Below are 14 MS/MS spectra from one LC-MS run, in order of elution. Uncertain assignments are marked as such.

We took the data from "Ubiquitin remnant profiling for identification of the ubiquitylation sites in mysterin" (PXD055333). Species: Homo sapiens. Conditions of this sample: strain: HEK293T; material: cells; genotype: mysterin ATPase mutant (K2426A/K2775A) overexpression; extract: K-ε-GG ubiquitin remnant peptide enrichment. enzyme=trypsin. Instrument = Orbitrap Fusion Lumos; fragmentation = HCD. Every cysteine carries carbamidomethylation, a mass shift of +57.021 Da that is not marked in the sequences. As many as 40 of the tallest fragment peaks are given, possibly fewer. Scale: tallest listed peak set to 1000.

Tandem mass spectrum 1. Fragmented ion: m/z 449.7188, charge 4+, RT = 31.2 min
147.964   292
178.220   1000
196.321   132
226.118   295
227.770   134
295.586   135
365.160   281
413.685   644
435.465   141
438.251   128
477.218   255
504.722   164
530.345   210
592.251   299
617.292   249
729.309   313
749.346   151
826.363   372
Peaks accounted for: y5 592.251, y6 +H 729.309, y6++ 365.160, y7 +P 826.363, y7++ 413.685, y14++++ 435.465, y9-H2O++ 504.722
Best match: GK[GG]VNKEEAPHDCAAR - 45% or GKVNK[GG]EEAPHDCAAR - 40%
Source protein: m7GpppN-mRNA hydrolase (DCP2, Q8IU60); Residues: 129-143; Species: Homo sapiens

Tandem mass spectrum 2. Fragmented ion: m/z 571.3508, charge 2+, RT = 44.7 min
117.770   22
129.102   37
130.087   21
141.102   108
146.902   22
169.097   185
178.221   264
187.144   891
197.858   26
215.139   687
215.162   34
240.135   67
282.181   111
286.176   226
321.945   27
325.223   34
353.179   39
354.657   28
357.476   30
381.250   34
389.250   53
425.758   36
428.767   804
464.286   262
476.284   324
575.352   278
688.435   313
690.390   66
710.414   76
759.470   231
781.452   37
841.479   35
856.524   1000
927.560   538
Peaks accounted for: y2 +K[GG]K 389.250, y3 +S 476.284, y4 +V 575.352, y5 +L 688.435, y6 +A 759.470, y7 +P 856.524, y7++ 428.767, y8 +A 927.560, y8++ 464.286, b2 +TI 215.139, b3 +A 286.176, y1-H2O 129.102, y1-NH3 130.087, a2 187.144, int. AP-CO 141.102, int. AP 169.097, int. APA 240.135, int. IAP 282.181, int. PALV 381.250
Best match: TIAPALVSK[GG]K - 98%
Mods: a diglycine remnant of ubiquitin on K9; Formula: C51H92N14O15; Bond coverage: 7 of 9; Source protein: Alpha-enolase (ENO1, P06733); Residues: 72-81; Species: Homo sapiens; Stretches of unproven order: T1-I2, K9-K10

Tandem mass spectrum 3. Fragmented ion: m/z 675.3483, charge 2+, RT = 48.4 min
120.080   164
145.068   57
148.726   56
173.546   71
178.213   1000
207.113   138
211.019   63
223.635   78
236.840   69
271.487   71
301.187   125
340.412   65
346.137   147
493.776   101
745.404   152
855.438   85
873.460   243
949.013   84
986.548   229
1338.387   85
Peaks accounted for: y3 +GPK 301.187, y6 +K[GG]AM 745.404, y7 +Q 873.460, y8 +L 986.548, y8++ 493.776, b3-H2O 346.137, a2 207.113, Imm-F 120.080
Best match: FSELQK[GG]AMGPK - 90%
Mods: a diglycine remnant of ubiquitin on K6; Formula: C59H96N16O18S; Bond coverage: 4 of 10; Source protein: Serine/threonine-protein phosphatase 2A 65 kDa regulatory subunit A beta isoform (PPP2R1B, P30154); Residues: 279-289; Species: Homo sapiens; Stretches of unproven order: F1-E3, K6-M8, G9-K11

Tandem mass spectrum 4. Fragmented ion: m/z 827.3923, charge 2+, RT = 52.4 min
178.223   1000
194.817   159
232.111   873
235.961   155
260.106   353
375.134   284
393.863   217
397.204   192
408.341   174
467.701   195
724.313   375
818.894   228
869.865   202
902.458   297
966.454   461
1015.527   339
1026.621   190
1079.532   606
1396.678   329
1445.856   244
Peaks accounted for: y6 724.313, y7 +K[GG] 966.454, y8 +L 1079.532, b2 +CV 260.106, b3 +D 375.134, y7-CH4SO 902.458, a2 232.111, precursor-NH3++ 818.894
Best match: CVDSLLK[GG]M[Oxidation]CGNVK - 90%
Mods: a diglycine remnant of ubiquitin on K7 and oxidation on M8; Formula: C66H116N20O23S3; Bond coverage: 5 of 12; Source protein: E3 ubiquitin-protein ligase RNF213 (RNF213, Q63HN8); Residues: 1156-1168; Species: Homo sapiens; Stretches of unproven order: C1-V2, S4-L5, M8-K13

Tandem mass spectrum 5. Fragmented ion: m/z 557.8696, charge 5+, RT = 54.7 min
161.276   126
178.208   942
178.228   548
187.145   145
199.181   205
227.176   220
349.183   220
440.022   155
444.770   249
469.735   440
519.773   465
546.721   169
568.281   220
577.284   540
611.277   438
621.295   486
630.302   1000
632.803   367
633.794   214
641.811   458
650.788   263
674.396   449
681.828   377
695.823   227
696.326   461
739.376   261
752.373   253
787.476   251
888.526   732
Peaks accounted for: y3 +SSR 349.183, y5 +FD 611.277, y6 +K 739.376, y8++ +GK[GG] 519.773, y9++ +D 577.284, y10++ +E 641.811, b8++ 469.735, b11++ +YTG 630.302, b12++ +M 695.823, b13++ +L 752.373, y9-H2O++ 568.281, y10-H2O++ 632.803, b11-H2O++ 621.295
Best match: RGQTCVVHYTGMLEDGK[GG]KFDSSR - 85%
Mods: a diglycine remnant of ubiquitin on K17; Formula: C116H185N37O39S2; Bond coverage: 9 of 22; Source protein: Peptidyl-prolyl cis-trans isomerase FKBP1A (FKBP1A, P62942); Residues: 19-41; Species: Homo sapiens; Stretches of unproven order: R1-H8, Y9-G11, G16-K17, F19-D20, S21-R23

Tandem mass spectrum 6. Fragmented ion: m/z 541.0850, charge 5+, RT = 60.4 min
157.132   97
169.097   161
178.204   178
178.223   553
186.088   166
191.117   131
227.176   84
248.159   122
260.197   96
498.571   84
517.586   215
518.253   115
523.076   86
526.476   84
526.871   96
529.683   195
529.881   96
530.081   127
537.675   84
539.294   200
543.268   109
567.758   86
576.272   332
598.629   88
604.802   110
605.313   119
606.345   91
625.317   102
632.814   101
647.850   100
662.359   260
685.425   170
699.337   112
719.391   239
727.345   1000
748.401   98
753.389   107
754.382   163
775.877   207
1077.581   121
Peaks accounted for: y2 +IK 260.197, y6 685.425, y9++ +HFK[GG] 606.345, y11++ +PE 719.391, y18+++ 754.382, b10++ 576.272, b11++ +L 632.814, b14+++ +PEH 543.268, y10-NH3++ 662.359, b10-NH3++ 567.758, precursor-NH3^5 537.675
Best match: KQALAEHEDELPEHFK[GG]PSQLIK - 90%
Mods: a diglycine remnant of ubiquitin on K16; Formula: C120H189N33O38; Bond coverage: 7 of 21; Source protein: Lysine-specific demethylase PHF2 (PHF2, O75151); Residues: 412-433; Species: Homo sapiens; Stretches of unproven order: K1-L4, A5-E10, P12-E13, F15-K16, P17-L20, I21-K22

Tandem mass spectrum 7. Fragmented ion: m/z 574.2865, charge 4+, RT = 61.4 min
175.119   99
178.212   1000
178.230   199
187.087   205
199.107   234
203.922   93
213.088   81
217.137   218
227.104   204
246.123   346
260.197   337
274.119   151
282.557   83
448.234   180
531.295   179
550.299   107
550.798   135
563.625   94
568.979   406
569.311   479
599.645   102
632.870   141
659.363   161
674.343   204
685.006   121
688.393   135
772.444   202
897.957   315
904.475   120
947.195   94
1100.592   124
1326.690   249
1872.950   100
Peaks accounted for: y1 +R 175.119, y4 +AAM 448.234, y7 +DK[GG]V 904.475, y9 +PV 1100.592, y9++ 550.798, y11 +PE 1326.690, y15++ 897.957, y17+++ +PE 674.343, b2 +SW 274.119, a2 246.123
Best match: SWPEPDQKPEPVDK[GG]VAAMR - 90%
Mods: a diglycine remnant of ubiquitin on K14; Formula: C100H156N28O32S; Bond coverage: 7 of 18; Source protein: Ubiquitin-like protein 7 (UBL7, Q96S82); Residues: 93-111; Species: Homo sapiens; Stretches of unproven order: S1-W2, P3-E4, P5-K8, P9-E10, P11-V12, D13-V15, A16-M18

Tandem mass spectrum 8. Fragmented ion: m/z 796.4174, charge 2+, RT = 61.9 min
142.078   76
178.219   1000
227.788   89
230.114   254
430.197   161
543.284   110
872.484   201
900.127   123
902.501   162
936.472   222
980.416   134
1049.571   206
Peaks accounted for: y6 936.472, y7 +I 1049.571, b2 +TQ 230.114, b4 +EA 430.197, b5 +I 543.284, y6-CH4SO 872.484
Best match: TQEAIIQIM[Oxidation]K[GG]MR - 50% or TQEAIIQIMK[GG]M[Oxidation]R - 40%
Source protein: Cullin-5 (CUL5, Q93034); Residues: 715-726; Species: Homo sapiens

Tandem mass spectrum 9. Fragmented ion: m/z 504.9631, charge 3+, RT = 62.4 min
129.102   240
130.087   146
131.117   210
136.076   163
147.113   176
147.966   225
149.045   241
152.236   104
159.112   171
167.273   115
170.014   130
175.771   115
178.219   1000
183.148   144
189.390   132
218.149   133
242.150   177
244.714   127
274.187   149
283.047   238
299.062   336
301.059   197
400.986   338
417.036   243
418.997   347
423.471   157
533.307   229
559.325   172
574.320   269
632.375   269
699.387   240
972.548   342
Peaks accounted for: y1 +K 147.113, y2 +A 218.149, y5 +NEI 574.320, y8 +GK[GG]V 972.548, b2 +LQ 242.150, y1-H2O 129.102, y1-NH3 130.087
Best match: LQSVLGK[GG]VNEIAK - 90%
Mods: a diglycine remnant of ubiquitin on K7; Formula: C66H117N19O21; Bond coverage: 5 of 12; Source protein: Dynactin subunit 2 (DCTN2, Q13561); Residues: 283-295; Species: Homo sapiens; Stretches of unproven order: L1-Q2, S3-L5, G6-V8, N9-I11

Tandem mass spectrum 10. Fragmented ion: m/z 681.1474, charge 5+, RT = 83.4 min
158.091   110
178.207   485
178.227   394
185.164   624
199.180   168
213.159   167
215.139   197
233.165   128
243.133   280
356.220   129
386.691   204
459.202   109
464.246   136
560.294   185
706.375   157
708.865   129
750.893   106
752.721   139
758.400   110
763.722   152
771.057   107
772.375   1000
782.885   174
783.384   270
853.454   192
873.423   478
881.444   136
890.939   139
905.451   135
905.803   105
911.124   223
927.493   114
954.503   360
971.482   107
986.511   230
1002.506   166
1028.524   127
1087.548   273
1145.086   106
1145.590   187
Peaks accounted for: y4 560.294, y6 +PD 772.375, y6++ 386.691, y7 +T 873.423, y8 +L 986.511, y9 +T 1087.548, y15++ 971.482, y18++ +PHI 1145.086, y18+++ 763.722, y22+++ 911.124, b2 +LV 213.159, y1-NH3 158.091, a2 185.164, int. TL 215.139, int. EL 243.133, int. NACL 459.202, y18++ isotope 1145.590
Best match: LVNACLAEELPHIHAFEQK[GG]TLTPDQWAR - 90%
Mods: a diglycine remnant of ubiquitin on K19; Formula: C151H233N43O45S; Bond coverage: 9 of 27; Source protein: BolA-like protein 2 (BOLA2, Q9H3K6); Residues: 55-82; Species: Homo sapiens; Stretches of unproven order: L1-V2, N3-L6, A7-L10, P11-I13, H14-K19, P23-D24, Q25-R28

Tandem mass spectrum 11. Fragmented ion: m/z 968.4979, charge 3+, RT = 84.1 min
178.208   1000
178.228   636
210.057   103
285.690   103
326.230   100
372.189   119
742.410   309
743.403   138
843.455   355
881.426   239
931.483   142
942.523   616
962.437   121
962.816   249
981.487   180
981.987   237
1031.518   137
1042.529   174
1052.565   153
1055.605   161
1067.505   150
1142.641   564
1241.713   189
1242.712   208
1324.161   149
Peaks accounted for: y6 742.410, y7 +T 843.455, y8 +V 942.523, y9 +I 1055.605, y10 +S 1142.641, y11 +V 1241.713, y16++ 931.483, y17++ +K[GG] 1052.565, y21++ 1324.161, b3 +KQD 372.189, b7 1042.529, b13++ 881.426, b15++ +SI 981.487, precursor-NH3+++ 962.816, b15++ isotope 981.987, y11 isotope 1242.712
Best match: KQDEWIK[GG]FDDDKVSIVTPEDILR - 90%
Mods: a diglycine remnant of ubiquitin on K7; Formula: C129H203N33O43; Bond coverage: 10 of 22; Source protein: Ubiquitin carboxyl-terminal hydrolase 14 (USP14, P54578); Residues: 443-465; Species: Homo sapiens; Stretches of unproven order: K1-Q2, E4-I6, F8-K12, P18-R23

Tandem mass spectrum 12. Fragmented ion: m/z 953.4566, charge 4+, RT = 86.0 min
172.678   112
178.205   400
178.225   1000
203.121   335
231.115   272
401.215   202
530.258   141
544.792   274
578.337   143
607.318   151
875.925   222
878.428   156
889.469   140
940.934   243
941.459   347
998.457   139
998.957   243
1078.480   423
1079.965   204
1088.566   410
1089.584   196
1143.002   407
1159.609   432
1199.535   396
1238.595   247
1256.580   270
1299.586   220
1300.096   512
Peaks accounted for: y3 +PER 401.215, y4 +E 530.258, y7 +GYK 878.428, y9 +PL 1088.566, y9++ 544.792, y10 +A 1159.609, y16++ 940.934, y17++ +D 998.457, y18++ +C 1078.480, y19++ +E 1143.002, y20++ +I 1199.535, y22++ +SI 1299.586, b2 +VM 231.115, b10++ 607.318, a2 203.121, y17++ isotope 998.957, y22++ isotope 1300.096
Best match: VMETK[GG]PDKAVSIIECDMNVDFDAPLGYKEPER - 50% or VMETKPDK[GG]AVSIIECDMNVDFDAPLGYKEPER - 35%
Source protein: Ubiquitin recognition factor in ER-associated degradation protein 1 (UFD1, Q92890); Residues: 171-202; Species: Homo sapiens

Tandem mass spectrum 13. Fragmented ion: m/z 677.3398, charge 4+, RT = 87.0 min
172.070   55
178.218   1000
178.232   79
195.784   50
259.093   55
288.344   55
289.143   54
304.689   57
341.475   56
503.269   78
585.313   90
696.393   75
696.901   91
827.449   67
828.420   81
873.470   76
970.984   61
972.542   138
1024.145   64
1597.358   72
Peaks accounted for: y6 873.470, y7 +V 972.542, b5 585.313, b7 +LE 827.449
Best match: KVEEVLEEEEEEYVVEK[GG]VLDR - 60%

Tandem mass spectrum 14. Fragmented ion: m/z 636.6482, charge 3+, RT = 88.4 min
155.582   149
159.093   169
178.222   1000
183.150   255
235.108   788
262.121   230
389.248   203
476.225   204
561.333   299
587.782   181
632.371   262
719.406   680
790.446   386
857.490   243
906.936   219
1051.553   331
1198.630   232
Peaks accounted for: y2 +K[GG]K 389.248, y4 +AT 561.333, y5 +A 632.371, y6 +S 719.406, y7 +A 790.446, y9 +NF 1051.553, y10 +F 1198.630, a2 235.108, int. FN 262.121
Best match: DFGNYLFNFASAATK[GG]K - 85%
Mods: a diglycine remnant of ubiquitin on K15; Formula: C88H126N22O26; Bond coverage: 7 of 15; Source protein: Synapse-associated protein 1 (SYAP1, Q96A49); Residues: 56-71; Species: Homo sapiens; Stretches of unproven order: D1-L6, N8-F9, A13-T14, K15-K16